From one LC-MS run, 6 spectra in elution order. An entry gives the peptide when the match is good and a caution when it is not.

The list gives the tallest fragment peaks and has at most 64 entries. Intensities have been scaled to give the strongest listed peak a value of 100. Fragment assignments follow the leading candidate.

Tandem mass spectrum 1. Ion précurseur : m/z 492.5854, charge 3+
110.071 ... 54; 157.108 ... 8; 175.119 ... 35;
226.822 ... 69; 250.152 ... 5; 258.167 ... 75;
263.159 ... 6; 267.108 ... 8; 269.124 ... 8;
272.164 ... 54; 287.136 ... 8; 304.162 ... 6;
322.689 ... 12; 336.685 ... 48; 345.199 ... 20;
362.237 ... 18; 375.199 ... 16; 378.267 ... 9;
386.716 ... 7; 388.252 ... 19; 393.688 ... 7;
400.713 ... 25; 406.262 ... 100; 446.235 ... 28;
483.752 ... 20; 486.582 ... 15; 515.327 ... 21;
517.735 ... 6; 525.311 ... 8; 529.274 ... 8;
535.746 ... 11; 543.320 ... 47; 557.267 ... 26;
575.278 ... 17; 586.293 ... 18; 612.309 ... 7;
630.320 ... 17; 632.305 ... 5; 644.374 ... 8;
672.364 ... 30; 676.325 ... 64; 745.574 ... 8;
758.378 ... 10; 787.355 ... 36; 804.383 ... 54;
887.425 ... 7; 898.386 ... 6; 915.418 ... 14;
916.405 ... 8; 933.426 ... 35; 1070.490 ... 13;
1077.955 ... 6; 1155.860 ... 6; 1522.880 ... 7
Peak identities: y1 +R = 175.119 | y2 +E = 304.162 | y3 +A = 375.199 | y4 +A = 446.235 | y5 +T[Formyl] = 575.278 | y6 +T = 676.325 | y7 +Q = 804.383 | y8 +E = 933.426 | y9 +H = 1070.490 | y9^2+ = 535.746 | b1 +[TMTpro]-T = 406.262 | b2 +H = 543.320 | b2^2+ = 272.164 | b3 +E = 672.364 | b3^2+ = 336.685 | b4^2+ +Q = 400.713 | y1-H2O = 157.108 | y2-NH3 = 287.136 | y5-H2O = 557.267 | y7-NH3 = 787.355 | y7-H2O^2+ = 393.688 | y8-H2O = 915.418 | y8-NH3 = 916.405 | b2-H2O = 525.311 | b2-H2O^2+ = 263.159 | a1 = 378.267 | a2 = 515.327 | a3 = 644.374 | parent-H2O^3+ = 486.582 | int. HE = 267.108 | imm. H = 110.071
Proposed sequence: [TMTpro]-THEQTT[Formyl]AAER, 85%; alternatively anything else, 15%
PTMs: a TMTpro tag on the N-terminus and formylation on T6
Calculated mass: 1474.7337 Da
Measured neutral mass: 1474.734 Da
Order not shown by the fragments: none

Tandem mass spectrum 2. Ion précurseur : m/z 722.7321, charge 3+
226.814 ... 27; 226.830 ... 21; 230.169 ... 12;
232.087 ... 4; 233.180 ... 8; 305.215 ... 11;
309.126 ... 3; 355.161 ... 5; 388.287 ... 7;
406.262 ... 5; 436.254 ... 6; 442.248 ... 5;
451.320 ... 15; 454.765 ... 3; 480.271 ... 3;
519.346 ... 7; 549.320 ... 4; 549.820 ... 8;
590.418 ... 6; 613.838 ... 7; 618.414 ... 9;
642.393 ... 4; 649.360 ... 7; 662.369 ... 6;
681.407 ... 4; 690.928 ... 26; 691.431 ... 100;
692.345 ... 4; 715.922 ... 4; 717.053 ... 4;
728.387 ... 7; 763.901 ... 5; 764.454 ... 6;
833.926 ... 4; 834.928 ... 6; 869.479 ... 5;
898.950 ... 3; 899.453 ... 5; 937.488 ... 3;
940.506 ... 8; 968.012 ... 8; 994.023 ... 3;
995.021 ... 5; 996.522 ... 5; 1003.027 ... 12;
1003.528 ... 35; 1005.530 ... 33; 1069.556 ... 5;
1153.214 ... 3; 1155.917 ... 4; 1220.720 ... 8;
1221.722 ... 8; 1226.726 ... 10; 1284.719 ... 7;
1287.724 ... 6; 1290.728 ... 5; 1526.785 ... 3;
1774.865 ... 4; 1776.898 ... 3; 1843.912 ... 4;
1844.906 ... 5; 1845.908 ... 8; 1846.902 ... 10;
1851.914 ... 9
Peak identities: y1 +K[TMTpro] = 451.320 | y5 = 869.479 | y6 +A = 940.506 | y7 +E = 1069.556 | b1 +[TMTpro]-M = 436.254 | b4^2+ +NK[TMTpro]D = 549.320 | b5^2+ +E = 613.838 | b6^2+ +A = 649.360 | parent-NH3^3+ = 717.053 | cleaved tag = 305.215
Proposed sequence: [TMTpro]-MNK[TMTpro]DEAGGNW[Trp->Kynurenin]K[TMTpro], 35%; alternatively anything else, 65%
Measured neutral mass: 2165.174 Da

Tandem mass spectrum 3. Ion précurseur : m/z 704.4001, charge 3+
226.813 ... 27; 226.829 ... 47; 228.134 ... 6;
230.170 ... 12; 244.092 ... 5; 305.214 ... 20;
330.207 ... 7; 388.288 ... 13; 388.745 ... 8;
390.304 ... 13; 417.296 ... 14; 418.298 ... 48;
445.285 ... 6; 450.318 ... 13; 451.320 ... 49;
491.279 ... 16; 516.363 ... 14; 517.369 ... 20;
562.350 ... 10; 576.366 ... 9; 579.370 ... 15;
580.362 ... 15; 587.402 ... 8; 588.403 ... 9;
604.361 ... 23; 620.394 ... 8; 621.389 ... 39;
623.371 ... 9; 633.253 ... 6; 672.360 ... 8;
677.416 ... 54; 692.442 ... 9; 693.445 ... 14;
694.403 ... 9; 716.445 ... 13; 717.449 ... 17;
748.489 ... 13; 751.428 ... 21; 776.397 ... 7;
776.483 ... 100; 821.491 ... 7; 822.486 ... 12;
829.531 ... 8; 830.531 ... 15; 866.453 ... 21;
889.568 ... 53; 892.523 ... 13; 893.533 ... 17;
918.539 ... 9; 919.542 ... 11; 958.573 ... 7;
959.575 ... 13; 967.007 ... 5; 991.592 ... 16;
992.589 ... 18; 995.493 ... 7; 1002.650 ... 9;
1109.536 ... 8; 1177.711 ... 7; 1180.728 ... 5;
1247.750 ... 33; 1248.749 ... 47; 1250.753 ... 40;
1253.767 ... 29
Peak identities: y1 +K[TMTpro] = 451.320 | y3 +S[Formyl]Q = 694.403 | y4 +G = 751.428 | y5 +D = 866.453 | y6 +E = 995.493 | y7 +N = 1109.536 | b1 +[TMTpro]-I = 418.298 | b3 +TT = 620.394 | b4 +G = 677.416 | b5 +V = 776.483 | b6 +L = 889.568 | b7 +L = 1002.650 | y2-NH3 = 562.350 | a1 = 390.304 | a5 = 748.489 | cleaved tag = 305.214
Proposed sequence: [TMTpro]-ITTGVLLNEDGS[Formyl]QK[TMTpro], 90%
PTMs: a TMTpro tag on the N-terminus, formylation on S12 and a TMTpro tag on K14
Calculated mass: 2110.1767 Da
Measured neutral mass: 2110.178 Da
Order not shown by the fragments: S12-Q13

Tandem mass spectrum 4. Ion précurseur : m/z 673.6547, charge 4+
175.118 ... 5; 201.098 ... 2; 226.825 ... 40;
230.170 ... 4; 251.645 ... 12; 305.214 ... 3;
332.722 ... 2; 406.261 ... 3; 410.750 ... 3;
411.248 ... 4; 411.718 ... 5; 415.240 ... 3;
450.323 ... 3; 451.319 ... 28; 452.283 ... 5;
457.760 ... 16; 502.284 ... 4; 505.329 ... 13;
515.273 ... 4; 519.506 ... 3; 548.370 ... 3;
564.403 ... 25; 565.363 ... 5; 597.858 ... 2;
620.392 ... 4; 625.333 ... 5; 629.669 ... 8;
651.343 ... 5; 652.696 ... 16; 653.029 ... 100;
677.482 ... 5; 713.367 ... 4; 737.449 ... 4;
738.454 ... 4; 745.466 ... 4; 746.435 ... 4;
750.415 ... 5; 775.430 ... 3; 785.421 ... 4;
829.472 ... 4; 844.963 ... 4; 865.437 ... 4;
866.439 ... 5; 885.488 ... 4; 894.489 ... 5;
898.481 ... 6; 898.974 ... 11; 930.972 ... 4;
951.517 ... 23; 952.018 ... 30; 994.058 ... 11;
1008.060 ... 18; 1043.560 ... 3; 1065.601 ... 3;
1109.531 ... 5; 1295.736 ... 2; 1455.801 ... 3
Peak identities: y1 +K[TMTpro] = 451.319 | y2 +I = 564.403 | y3 +I = 677.482 | b1 +[TMTpro]-T = 406.261 | b2 +V = 505.329 | b5 +PYE = 894.489 | b12^2+ = 844.963 | b15^2+ +VGG = 951.517 | b16^2+ +I = 1008.060 | b13-H2O^2+ = 885.488 | cleaved tag = 305.214 | b15^2+ 13C = 952.018
Proposed sequence: [TMTpro]-TVPYEVAEIRPQ[Deamidated]VGGIIIK[TMTpro], 80%; alternatively anything else, 20%
Measured neutral mass: 2690.590 Da

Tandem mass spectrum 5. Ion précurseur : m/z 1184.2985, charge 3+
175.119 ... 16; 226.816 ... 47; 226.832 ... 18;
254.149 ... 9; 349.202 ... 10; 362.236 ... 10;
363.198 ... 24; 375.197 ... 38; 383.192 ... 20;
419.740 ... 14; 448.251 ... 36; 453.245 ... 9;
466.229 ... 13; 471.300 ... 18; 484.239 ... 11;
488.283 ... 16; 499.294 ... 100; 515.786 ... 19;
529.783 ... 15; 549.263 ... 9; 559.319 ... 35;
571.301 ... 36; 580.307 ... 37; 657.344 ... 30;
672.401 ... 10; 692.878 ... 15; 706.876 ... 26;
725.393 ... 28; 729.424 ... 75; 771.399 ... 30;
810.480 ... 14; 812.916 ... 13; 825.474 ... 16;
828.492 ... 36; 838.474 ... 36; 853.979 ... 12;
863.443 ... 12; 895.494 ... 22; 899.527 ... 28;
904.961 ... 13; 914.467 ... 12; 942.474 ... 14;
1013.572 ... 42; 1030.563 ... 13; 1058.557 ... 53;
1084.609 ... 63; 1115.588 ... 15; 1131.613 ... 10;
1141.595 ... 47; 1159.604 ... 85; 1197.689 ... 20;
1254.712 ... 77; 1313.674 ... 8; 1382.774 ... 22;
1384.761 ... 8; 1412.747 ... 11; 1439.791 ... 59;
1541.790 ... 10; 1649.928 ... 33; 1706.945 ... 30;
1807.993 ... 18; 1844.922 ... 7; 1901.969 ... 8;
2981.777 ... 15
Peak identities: y1 +R = 175.119 | y3 +AE = 375.197 | y4 +I = 488.283 | y5 +A = 559.319 | y6 +L = 672.401 | y7 +G = 729.424 | y8 +V = 828.492 | y9 +A = 899.527 | y10 +N = 1013.572 | y11 +A = 1084.609 | y12 +L = 1197.689 | y13 +G = 1254.712 | y14 +Q = 1382.774 | y15 +G = 1439.791 | y17 +PL = 1649.928 | y17^2+ = 825.474 | y18 +G = 1706.945 | y18^2+ = 853.979 | y19 +T = 1807.993 | b1 +[TMTpro]-G = 362.236 | b2 +H = 499.294 | b4 +PE = 725.393 | b4^2+ = 363.198 | b5 +I = 838.474 | b5^2+ = 419.740 | b6 +G = 895.494 | b6^2+ = 448.251 | b7 +Y = 1058.557 | b7^2+ = 529.783 | b8 +T = 1159.604 | b8^2+ = 580.307 | b10 +PG = 1313.674 | b10^2+ = 657.344 | b11 +V = 1412.747 | b11^2+ = 706.876 | b12 +E = 1541.790 | b12^2+ = 771.399 | b15 +TTT = 1844.922 | b16 +G = 1901.969 | y8-H2O = 810.480 | b8-H2O = 1141.595 | b8-H2O^2+ = 571.301 | b13-H2O^2+ = 812.916 | b14-H2O^2+ = 863.443 | b16-H2O^2+ = 942.474 | a2 = 471.300 | a7 = 1030.563 | a8 = 1131.613 | a11 = 1384.761 | int. PGV = 254.149 | int. PGVE = 383.192 | int. PLGQG = 453.245 | int. PGVET = 484.239
Proposed sequence: [TMTpro]-GHPEIGYTPGVETTTGPLGQGLANAVGLAIAER, 99%
PTMs: a TMTpro tag on the N-terminus
Calculated mass: 3549.8752 Da
Measured neutral mass: 3549.874 Da
Order not shown by the fragments: P3-E4, P9-G10, P17-L18, A31-E32

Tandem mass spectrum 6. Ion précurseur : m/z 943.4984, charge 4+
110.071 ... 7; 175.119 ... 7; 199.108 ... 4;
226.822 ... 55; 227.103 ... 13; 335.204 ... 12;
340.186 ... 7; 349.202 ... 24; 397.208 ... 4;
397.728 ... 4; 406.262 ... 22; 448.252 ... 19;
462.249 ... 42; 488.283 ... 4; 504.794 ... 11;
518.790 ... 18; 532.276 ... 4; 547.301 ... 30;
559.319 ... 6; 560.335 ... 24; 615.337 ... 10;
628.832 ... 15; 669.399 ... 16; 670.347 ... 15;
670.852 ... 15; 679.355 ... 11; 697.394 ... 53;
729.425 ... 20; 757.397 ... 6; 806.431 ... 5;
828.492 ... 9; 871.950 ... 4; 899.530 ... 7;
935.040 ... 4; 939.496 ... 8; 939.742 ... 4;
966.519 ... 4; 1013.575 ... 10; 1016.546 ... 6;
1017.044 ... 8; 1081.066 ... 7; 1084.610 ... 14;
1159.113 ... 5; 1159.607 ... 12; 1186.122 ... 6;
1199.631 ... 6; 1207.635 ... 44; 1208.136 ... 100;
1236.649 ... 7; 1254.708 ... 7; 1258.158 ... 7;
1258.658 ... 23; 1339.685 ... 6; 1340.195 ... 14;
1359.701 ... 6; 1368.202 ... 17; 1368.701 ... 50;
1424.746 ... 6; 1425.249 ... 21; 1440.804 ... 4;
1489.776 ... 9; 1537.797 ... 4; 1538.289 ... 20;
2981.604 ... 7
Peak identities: y1 +R = 175.119 | y4 +IAE = 488.283 | y5 +A = 559.319 | y7 +GL = 729.425 | y8 +V = 828.492 | y9 +A = 899.530 | y10 +N = 1013.575 | y11 +A = 1084.610 | y13 +GL = 1254.708 | y22^2+ = 1081.066 | y24^2+ +GV = 1159.113 | y25^2+ +P = 1207.635 | y26^2+ +T = 1258.158 | y27^2+ +Y = 1339.685 | y28^2+ +G = 1368.202 | y29^2+ +I = 1424.746 | y31^2+ +PE = 1537.797 | b1 +[TMTpro]-T = 406.262 | b3 +PG = 560.335 | b4 +H = 697.394 | b4^2+ = 349.202 | b5^2+ +P = 397.728 | b6^2+ +E = 462.249 | b7^2+ +I = 518.790 | b8^2+ +G = 547.301 | b9^2+ +Y = 628.832 | b10^2+ +T = 679.355 | b10-H2O^2+ = 670.347 | a4 = 669.399 | int. TP = 199.108 | int. PE = 227.103 | int. PEI = 340.186 | int. PEIG = 397.208 | imm. H = 110.071 | b10-H2O^2+ 13C = 670.852 | y24^2+ 13C = 1159.607 | y25^2+ 13C = 1208.136 | y27^2+ 13C = 1340.195 | y28^2+ 13C = 1368.701
Proposed sequence: [TMTpro]-TPGHPEIGYTPGVETTTGPLGQGLANAVGLAIAER + a sodium ion in place of a proton (+21.982 Da) (site open), 90%
Measured neutral mass: 3769.964 Da

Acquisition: The digest was prepared with trypsin. Tandem mass spectra were obtained on Orbitrap Fusion Lumos.